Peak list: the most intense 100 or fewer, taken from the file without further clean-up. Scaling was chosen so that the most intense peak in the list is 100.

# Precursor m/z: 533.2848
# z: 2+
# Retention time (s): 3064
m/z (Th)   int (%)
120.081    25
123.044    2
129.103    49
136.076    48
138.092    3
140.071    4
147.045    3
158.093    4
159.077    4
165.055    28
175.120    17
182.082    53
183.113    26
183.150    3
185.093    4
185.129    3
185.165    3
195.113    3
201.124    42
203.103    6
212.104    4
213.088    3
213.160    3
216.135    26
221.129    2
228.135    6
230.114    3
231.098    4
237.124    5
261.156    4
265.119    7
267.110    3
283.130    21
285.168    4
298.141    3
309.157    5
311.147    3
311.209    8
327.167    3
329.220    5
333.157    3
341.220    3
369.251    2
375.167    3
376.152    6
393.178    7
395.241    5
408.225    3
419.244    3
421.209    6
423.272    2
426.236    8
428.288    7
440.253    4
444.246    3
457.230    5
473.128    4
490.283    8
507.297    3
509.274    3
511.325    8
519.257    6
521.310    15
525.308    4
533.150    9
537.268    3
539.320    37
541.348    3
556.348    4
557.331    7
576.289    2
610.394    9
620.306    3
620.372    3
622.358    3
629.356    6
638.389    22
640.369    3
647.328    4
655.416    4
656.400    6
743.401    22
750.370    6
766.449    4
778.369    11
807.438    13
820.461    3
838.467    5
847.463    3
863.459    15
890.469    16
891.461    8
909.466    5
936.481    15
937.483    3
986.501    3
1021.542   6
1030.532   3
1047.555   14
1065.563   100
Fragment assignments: y1 at 175.120, y3 at 419.244, y4 at 490.283, b2 at 159.077, b5 at 576.289, b6 at 647.328, b7 at 778.369, b8 at 891.461, y1-NH3 at 158.093, y5-NH3 at 629.356, y6-NH3 at 743.401, y7-NH3 at 890.469, a7 at 750.370, a8 at 863.459, precursor at 1065.563, F immonium at 120.081
Best candidate: GTFNRAMLR, probability 0.90
Calculated mass: 1064.5549 Da | Precursor mass error: +0.1 ppm | Cleavages seen: 5 of 8 | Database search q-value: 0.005 | From protein: Cytoplasmic dynein 1 heavy chain 1 (DYNC1H1, Q14204) | Residues: 2749-2757 | Taxon: Homo sapiens | Precursor neutral mass: 1064.555 Da

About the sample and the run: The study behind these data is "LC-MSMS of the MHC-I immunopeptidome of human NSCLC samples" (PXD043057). Origin (species): Homo sapiens. Sample conditions: material: lung tumor tissue; clinical group: non-small cell lung carcinoma; extract: MHC class I immunoprecipitation (W6/32), eluted peptides. No protease was added before measurement. The data come from orbitrap.